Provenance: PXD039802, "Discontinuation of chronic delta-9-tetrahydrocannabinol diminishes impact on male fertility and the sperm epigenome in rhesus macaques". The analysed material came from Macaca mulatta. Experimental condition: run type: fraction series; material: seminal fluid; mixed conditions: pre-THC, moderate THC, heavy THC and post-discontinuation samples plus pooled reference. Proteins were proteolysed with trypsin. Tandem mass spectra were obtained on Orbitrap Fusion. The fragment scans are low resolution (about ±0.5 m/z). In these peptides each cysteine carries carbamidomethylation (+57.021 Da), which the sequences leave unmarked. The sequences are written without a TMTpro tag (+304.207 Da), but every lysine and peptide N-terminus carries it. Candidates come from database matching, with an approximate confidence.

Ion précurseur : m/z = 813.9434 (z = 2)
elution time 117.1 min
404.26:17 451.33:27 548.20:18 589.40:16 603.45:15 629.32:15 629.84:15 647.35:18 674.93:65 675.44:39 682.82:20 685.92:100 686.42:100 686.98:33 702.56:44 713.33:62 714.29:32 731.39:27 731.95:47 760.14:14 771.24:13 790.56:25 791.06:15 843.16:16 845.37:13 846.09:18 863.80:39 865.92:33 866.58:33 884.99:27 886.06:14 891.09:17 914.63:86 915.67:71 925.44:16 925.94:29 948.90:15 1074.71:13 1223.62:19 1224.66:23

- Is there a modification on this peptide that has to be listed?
  None to report.

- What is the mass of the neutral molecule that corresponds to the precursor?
  It is 1625.872 Da, since (m/z − 1.00728) × 2 gives that value.

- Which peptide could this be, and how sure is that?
  VGQLLVCNCIF, 99%

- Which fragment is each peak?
  b1+ 404.26; b3+ 589.40; b4+ 702.56; y5+ 713.33; y5+ isotope 714.29; b6+ 914.63; y7+ 925.44; b7+ 1074.71; y10+ 1223.62

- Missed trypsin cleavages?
  Zero.

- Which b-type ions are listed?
  b1, b3, b4, b6 and b7.

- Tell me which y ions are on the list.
  y5, y7 and y10.

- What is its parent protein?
  Protein-glutamine gamma-glutamyltransferase 4 (TGM4, A0A5F8AHV0), residues 599 to 609; number of other genes with the same peptide: 1.